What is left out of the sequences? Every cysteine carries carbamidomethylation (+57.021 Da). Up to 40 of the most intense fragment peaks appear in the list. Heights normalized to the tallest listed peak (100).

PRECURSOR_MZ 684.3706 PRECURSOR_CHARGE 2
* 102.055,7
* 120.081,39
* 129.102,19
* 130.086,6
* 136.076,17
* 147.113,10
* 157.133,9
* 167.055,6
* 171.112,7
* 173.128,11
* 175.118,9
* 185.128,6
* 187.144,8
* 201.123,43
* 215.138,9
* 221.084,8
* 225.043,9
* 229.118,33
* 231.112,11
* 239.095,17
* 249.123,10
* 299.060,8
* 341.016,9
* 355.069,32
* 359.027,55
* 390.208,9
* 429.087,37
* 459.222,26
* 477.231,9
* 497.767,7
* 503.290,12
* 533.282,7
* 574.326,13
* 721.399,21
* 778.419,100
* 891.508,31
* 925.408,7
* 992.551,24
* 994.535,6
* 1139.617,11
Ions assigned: 120.081 = F immonium | 157.133 = internal-AI-CO | 171.112 = internal-IG | 175.118 = y(1) | 185.128 = internal-AI | 187.144 = internal-TI-CO | 201.123 = a(2) | 215.138 = internal-TI | 229.118 = b(2) | 231.112 = internal-FT-H2O | 249.123 = internal-FT | 390.208 = y(3) | 459.222 = b(4)-H2O | 477.231 = b(4) | 503.290 = y(4) | 574.326 = y(5) | 721.399 = y(6) | 778.419 = y(7) | 891.508 = y(8) | 992.551 = y(9) | 1139.617 = y(10)
Assignment: DIFTIGFAIQSR
Probability: 0.99
Explained intensity: 61%

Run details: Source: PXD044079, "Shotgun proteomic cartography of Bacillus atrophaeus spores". Sample origin: Bacillus atrophaeus ATCC 9372. Recorded for this sample: strain: ATCC 9372; material: spores; extract: SDS-PAGE single band, trypsin digest. Digestion: trypsin. Instrument: Q Exactive HF.